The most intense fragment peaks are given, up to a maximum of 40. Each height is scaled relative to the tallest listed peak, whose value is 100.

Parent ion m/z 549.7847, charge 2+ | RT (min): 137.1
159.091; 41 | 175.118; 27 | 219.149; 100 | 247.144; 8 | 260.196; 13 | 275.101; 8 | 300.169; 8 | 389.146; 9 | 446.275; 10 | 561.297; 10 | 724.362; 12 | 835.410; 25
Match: FVQYDWLK (0.99)
Modified residues: none; Chemical formula: C55H75N11O13; Calculated monoisotopic mass: 1097.5546 Da; Error: +0.2 ppm; Intensity explained: 74%; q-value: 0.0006; Taxon: Pseudomonas aeruginosa; Stretches of unproven order: F1-V2, L7-K8
Fragment matches:
219.149	a2
159.091	imm(W)
260.196	y2
724.362	y5
561.297	y4
446.275	y3
300.169	internal WL
247.144	b2

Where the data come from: Organism of origin: Pseudomonas aeruginosa PAO1. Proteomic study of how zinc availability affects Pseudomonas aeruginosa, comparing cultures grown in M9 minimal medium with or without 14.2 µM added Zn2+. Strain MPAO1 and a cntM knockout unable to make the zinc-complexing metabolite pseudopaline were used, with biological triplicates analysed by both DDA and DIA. The sample: material: cells; medium: M9 minimal medium; time: 16 h (mid-log phase). Protease used: trypsin. Acquired on Q Exactive.